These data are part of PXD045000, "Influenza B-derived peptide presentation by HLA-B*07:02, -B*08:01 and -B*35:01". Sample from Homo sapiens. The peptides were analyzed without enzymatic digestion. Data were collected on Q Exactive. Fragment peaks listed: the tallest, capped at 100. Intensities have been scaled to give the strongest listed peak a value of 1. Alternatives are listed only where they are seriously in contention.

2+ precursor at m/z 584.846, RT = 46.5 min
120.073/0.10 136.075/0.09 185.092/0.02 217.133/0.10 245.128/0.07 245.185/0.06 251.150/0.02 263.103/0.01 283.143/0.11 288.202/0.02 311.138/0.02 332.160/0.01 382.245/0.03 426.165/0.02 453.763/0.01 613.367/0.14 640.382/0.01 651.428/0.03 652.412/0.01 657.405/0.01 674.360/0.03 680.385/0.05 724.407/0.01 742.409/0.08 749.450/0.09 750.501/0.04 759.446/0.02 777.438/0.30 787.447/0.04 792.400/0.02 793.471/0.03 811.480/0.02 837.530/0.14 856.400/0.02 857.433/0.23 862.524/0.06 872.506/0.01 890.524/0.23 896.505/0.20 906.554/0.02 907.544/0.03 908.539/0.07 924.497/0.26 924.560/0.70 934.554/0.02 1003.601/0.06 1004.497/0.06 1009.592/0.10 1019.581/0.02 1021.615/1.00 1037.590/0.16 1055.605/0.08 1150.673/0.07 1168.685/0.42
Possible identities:
* FPSSVRIHLL [99%]
Modifications: none
Formula: C55H89N15O13
Theoretical neutral mass: 1167.6764 Da
Matched intensity: 64%
Cleavages seen: 9 of 9
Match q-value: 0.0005
Species: Homo sapiens
Neutral mass: 1167.677 Da
Order not fixed by the main ion series: none
Fragment assignments: 185.092 int PS, 217.133 a(2), 245.128 b(2), 245.185 y(2), 251.150 int IH, 332.160 b(3), 382.245 y(3), 640.382 int PSSVRI, 651.428 y(5), 674.360 b(6), 750.501 y(6), 759.446 a(7), 787.447 b(7), 837.530 y(7), 896.505 a(8), 906.554 y(8)-18, 907.544 y(8)-17, 924.497 b(8), 924.560 y(8), 1003.601 y(9)-18, 1009.592 a(9), 1019.581 b(9)-18, 1021.615 y(9), 1037.590 b(9), 1168.685 parent
Further peaks fit a co-eluting peptide: YFDEPVELR, charge 2, m/z 584.29; its peaks: 288.202 y(2), 311.138 b(2), 426.165 b(3), 613.367 y(5), 742.409 y(6), 857.433 y(7), 1004.497 y(8)